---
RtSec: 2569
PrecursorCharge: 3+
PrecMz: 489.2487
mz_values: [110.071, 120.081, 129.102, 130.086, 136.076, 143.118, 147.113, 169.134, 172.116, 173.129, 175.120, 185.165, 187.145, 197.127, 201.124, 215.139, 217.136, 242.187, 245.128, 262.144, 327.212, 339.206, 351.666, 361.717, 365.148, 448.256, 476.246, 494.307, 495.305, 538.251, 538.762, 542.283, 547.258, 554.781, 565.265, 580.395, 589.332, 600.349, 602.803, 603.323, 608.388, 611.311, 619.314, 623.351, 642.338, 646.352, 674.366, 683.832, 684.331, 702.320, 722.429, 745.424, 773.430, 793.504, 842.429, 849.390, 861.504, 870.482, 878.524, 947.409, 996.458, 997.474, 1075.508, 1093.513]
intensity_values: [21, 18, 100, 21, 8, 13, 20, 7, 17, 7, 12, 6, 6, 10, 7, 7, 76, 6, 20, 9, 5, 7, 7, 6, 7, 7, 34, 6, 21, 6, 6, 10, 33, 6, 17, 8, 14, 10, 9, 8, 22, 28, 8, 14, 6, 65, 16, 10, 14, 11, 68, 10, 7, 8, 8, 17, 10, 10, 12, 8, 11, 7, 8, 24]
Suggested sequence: MIKPFFHSLCDK
Probability correct: 99%
Lower-ranked matches: n/a
Matched intensity: 45%; Backbone bonds with an ion: 9 of 11; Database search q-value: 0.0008; From protein: Thioredoxin (Txn, P10639); Protein positions: 37-48; Protein's organism: Mus musculus; Measured neutral mass: 1464.724 Da
Peak assignments: 129.102 = y1-H2O | 217.136 = a2 | 547.258 = y9++ | 611.311 = y10++ | 1093.513 = y9 | 130.086 = y1-NH3 | 110.071 = imm H | 147.113 = y1 | 245.128 = b2 | 120.081 = imm F | 849.390 = y7 | 565.265 = y5 | 702.320 = y6 | 996.458 = y8 | 602.803 = b10++ | 262.144 = y2 | 1075.508 = y9-H2O | 365.148 = y3 | 351.666 = y6++ | 538.251 = y9-H2O++

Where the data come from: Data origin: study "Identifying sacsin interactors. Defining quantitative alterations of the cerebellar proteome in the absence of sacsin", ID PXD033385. Species in the dataset: Homo sapiens and Mus musculus. Sample details: strain: C57BL/6; material: cerebellum; genotype: wild type; extract: whole tissue lysate (8 M urea); method: Orbitrap Exploris 480. The digestion used trypsin. Fragmentation was carried out by HCD.